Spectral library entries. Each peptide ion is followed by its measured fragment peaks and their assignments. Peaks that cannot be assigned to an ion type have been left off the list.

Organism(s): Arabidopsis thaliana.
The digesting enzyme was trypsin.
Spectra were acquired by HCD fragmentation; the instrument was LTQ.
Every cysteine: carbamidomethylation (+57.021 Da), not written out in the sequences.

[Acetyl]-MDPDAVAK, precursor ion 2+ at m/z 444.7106
104.053;0.30 (imm M)
129.102;0.21 (y1-H2O)
130.086;0.10 (y1-NH3)
146.063;0.39 (a1)
147.113;0.23 (y1)
174.058;0.32 (b1)
201.123;1.00 (y2-NH3)
218.150;0.19 (y2)
284.122;0.09 (internal PDA)
300.670;0.15 (y6^2)
383.193;0.07 (internal PDAV)
388.256;0.07 (y4)
503.285;0.09 (y5)
600.334;0.27 (y6)
715.360;0.11 (y7)
Probability: 99%

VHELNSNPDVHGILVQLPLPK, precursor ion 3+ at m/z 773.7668
101.071;0.09 (imm Q)
110.071;0.46 (imm H)
129.102;0.17 (y1-H2O)
147.113;0.16 (y1)
183.149;0.10 (internal LP-CO)
199.180;0.21 (internal IL-CO)
209.140;0.17 (a2)
211.144;0.10 (internal LP)
213.087;0.10 (internal PD)
226.155;0.14 (y2-H2O)
227.176;0.19 (internal IL)
237.134;1.00 (b2)
244.165;0.93 (y2)
267.108;0.07 (internal HE)
366.177;0.44 (b3)
454.302;0.31 (y4)
479.261;0.08 (b4)
607.884;0.14 (y11^2)
650.305;0.10 (b12^2)
706.852;0.08 (b13^2)
740.744;0.11 (y20^3)
763.384;0.10 (b14^2)
794.371;0.07 (b7)
876.957;0.08 (b16^2)
877.452;0.09 (b16^2+i)
907.597;0.12 (y8)
977.558;0.10 (y18^2)
1006.457;0.14 (b9)
1042.081;0.13 (y19^2)
1077.708;0.20 (y10)
Probability: 99%

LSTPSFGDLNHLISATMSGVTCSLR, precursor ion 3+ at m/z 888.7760
104.053;0.09 (imm M)
110.072;0.27 (imm H)
120.081;0.16 (imm F)
157.097;0.13 (internal GV)
171.113;0.09 (internal TP-CO)
173.128;0.22 (a2)
175.119;0.19 (y1)
183.113;0.39 (b2-H2O)
185.091;0.19 (internal PS)
199.109;0.11 (internal TP)
201.123;0.33 (b2)
284.160;0.84 (b3-H2O)
504.207;0.11 (internal PSFGD)
535.266;0.18 (y4)
632.817;0.10 (b12-H2O^2)
636.313;0.51 (y5)
735.382;0.18 (y6)
792.402;0.65 (y7)
879.434;1.00 (y8)
1010.475;0.45 (y9)
1016.500;0.15 (y19^2)
1090.042;0.13 (y20^2)
1111.524;0.42 (y10)
1133.560;0.16 (y21^2)
1173.566;0.15 (y22-NH3^2)
1182.086;0.68 (y22^2)
1269.592;0.68 (y12)
1276.118;0.08 (y24^2)
1382.675;0.39 (y13)
1495.761;0.12 (y14)
Probability: 99%

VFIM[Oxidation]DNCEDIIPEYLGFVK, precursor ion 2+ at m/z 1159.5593
120.081;0.08 (imm F)
129.102;0.03 (y1-H2O)
130.086;0.02 (y1-NH3)
136.076;0.02 (imm Y)
147.113;0.07 (y1)
219.149;0.14 (a2)
227.102;0.05 (internal PE)
246.181;0.07 (y2)
247.144;0.32 (b2)
261.126;0.07 (internal IM[Oxidation])
261.159;0.02 (internal FI)
263.069;0.06 (internal M[Oxidation]D)
360.228;0.14 (b3)
376.153;0.08 (internal IM[Oxidation]D)
377.112;0.06 (internal M[Oxidation]DN)
390.164;0.08 (internal PEY)
393.249;0.06 (y3)
405.107;0.02 (internal CED)
408.194;0.06 (internal FIM[Oxidation])
450.270;0.26 (y4)
490.194;0.03 (internal IM[Oxidation]DN)
503.251;0.04 (internal IPEY)
507.266;0.07 (b4)
523.220;0.03 (internal FIM[Oxidation]D)
537.142;0.02 (internal M[Oxidation]DNC)
560.272;0.04 (internal PEYLG)
563.355;0.14 (y5)
622.292;0.04 (b5)
707.339;0.10 (internal PEYLGF)
719.306;0.05 (b6-NH3)
726.418;0.12 (y6)
736.334;0.04 (b6)
855.462;0.03 (y7)
896.360;0.02 (b7)
952.513;1.00 (y8)
1065.597;0.21 (y9)
1123.406;0.02 (b9-NH3)
1140.431;0.06 (b9)
1178.679;0.06 (y10)
1236.499;0.02 (b10-NH3)
1253.516;0.04 (b10)
1293.708;0.07 (y11)
1366.598;0.02 (b11)
1422.751;0.05 (y12)
1582.782;0.04 (y13)
1696.810;0.02 (y14)
1811.866;0.03 (y15)
Probability: 99%

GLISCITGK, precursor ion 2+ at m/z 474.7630
129.102;0.33 (y1-H2O)
130.086;0.16 (y1-NH3)
143.117;1.00 (a2)
147.112;0.39 (y1)
171.112;0.55 (b2)
187.107;0.06 (y2-NH3)
201.122;0.32 (y4-NH3^2)
204.134;0.19 (y2)
305.181;0.20 (y3)
361.152;0.07 (internal ISC)
578.294;0.12 (y5)
665.325;0.55 (y6)
778.412;0.30 (y7)
Probability: 99%